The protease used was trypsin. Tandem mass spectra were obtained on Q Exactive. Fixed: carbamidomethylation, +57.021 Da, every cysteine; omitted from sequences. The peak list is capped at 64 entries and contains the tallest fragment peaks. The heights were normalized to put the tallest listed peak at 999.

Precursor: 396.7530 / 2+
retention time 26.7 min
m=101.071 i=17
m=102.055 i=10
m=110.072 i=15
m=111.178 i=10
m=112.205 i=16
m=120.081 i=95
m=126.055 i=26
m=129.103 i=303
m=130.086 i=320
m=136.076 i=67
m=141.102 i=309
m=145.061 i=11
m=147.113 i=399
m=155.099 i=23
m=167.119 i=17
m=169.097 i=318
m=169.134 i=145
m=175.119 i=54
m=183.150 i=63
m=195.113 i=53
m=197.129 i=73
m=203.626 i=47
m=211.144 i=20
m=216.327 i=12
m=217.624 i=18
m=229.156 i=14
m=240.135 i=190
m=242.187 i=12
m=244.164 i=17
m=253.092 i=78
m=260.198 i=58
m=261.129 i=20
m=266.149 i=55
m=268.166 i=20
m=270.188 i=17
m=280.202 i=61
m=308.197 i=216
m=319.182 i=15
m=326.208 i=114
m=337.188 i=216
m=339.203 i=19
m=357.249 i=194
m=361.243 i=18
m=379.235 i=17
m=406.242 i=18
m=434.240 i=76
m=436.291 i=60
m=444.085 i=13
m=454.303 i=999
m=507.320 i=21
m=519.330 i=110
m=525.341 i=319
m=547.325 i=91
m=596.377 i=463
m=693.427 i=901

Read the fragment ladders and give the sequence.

Precursor record: m/z 396.7530 | charge 2+ | neutral mass 791.491 Da.

y series from the C-terminal end, starting value H2O + H+ (19.018):
y1 147.113: +128.095 = K
y2 260.198: +113.085 = L/I
y3 357.249: +97.051 = P
y4 454.303: +97.054 = P
y5 525.341: +71.038 = A
y6 596.377: +71.036 = A
y7 693.427: +97.050 = P
Subtract the last y ion from the whole peptide (MH+): 99.07 = V

b series, N-terminal residue first, counted from a proton (1.007):
b2 197.129: +196.122 = a gap, perhaps P + V
b3 268.166: +71.037 = A
b4 339.203: +71.037 = A

The spectrum is assigned to VPAAPPIK, calculated mass 791.491 Da. Telling L from I takes more than these masses.

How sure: 0.99
Annotated peaks: 454.30 y4; 693.43 y7; 596.38 y6; 147.11 y1; 130.09 y1-NH3; 525.34 y5; 169.10 int(PA); 141.10 int(PA-CO); 129.10 y1-H2O; 337.19 int(PAAP); 308.20 int(PPI); 357.25 y3; 240.14 int(PAA); 169.13 a2; 547.33 int(PAAPPI); 434.24 int(PAAPP); 197.13 b2; 183.15 int(PI-CO); 436.29 y4-H2O; 260.20 y2; 266.15 int(APP); 195.11 int(PP); 268.17 b3; 211.14 int(PI); 339.20 b4; 379.24 int(APPI); 167.12 int(PP-CO); 242.19 y2-H2O